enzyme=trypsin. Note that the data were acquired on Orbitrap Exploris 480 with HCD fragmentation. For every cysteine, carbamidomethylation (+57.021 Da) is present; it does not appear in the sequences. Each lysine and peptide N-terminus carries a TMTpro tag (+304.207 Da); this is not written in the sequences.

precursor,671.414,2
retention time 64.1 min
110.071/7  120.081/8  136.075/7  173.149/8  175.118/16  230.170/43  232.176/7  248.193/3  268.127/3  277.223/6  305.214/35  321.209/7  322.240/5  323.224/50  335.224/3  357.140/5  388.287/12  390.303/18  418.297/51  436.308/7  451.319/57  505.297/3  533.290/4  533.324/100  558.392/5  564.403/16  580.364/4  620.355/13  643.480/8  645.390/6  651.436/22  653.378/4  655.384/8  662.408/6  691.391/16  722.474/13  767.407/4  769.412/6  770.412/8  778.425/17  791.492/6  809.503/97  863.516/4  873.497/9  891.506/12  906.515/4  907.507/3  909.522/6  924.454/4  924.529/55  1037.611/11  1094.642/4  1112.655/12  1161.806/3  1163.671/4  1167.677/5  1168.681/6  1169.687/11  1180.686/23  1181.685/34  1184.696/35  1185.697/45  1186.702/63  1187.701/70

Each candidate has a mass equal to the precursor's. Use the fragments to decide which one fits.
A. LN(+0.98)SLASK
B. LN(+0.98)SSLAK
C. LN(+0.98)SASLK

C

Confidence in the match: confident
Peak assignments:
451.32: y1+ +K
564.40: y2+ +L
651.44: y3+ +S
722.47: y4+ +A
809.50: y5+ +S
924.53: y6+ +N(+0.98)
418.30: b1+ +L
533.32: b2+ +N(+0.98)
620.36: b3+ +S
691.39: b4+ +A
778.43: b5+ +S
891.51: b6+ +L
791.49: y5-H2O+
906.52: y6-H2O+
907.51: y6-NH3+
873.50: b6-H2O+
390.30: a1+
863.52: a6+
662.41: parent-H2O++
305.21: cleaved tag